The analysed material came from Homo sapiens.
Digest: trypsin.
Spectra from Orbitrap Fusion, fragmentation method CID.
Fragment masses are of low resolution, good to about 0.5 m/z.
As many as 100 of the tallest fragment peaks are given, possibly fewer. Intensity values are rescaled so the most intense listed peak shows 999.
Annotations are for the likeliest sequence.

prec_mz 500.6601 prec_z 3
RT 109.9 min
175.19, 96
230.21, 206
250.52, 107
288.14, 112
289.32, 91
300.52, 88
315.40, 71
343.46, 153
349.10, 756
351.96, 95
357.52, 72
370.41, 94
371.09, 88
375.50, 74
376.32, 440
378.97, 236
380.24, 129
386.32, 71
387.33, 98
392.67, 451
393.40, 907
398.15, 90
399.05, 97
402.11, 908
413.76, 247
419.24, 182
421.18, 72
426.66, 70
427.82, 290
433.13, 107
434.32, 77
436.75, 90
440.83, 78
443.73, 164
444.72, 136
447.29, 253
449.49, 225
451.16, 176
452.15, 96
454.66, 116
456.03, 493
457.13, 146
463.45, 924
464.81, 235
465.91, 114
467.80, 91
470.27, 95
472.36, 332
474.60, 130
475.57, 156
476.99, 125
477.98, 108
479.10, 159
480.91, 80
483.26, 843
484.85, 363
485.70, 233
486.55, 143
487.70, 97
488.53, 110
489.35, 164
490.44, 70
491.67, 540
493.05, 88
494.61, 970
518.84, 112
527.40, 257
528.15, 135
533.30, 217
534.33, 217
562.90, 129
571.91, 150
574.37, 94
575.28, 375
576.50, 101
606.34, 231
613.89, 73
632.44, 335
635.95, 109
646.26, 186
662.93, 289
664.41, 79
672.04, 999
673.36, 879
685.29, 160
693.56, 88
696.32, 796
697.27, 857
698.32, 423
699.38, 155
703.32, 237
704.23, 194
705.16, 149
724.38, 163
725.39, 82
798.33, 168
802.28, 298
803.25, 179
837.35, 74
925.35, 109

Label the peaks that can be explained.
376.32 -> y1+; 447.29 -> y2+; 575.28 -> y4+; 646.26 -> y5+; 380.24 -> y6++; 436.75 -> y7++; 427.82 -> b5++; 463.45 -> b6++; 527.40 -> b8++; 562.90 -> b9++; 494.61 -> p-H2O+++

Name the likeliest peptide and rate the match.
(+229.16)-LRELLAAGAK(+229.16)
P(correct): 98%
Alternative assignments: nothing close

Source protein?
Probable carboxypeptidase X1 (CPXM1, Q96SM3), residues 708 to 717.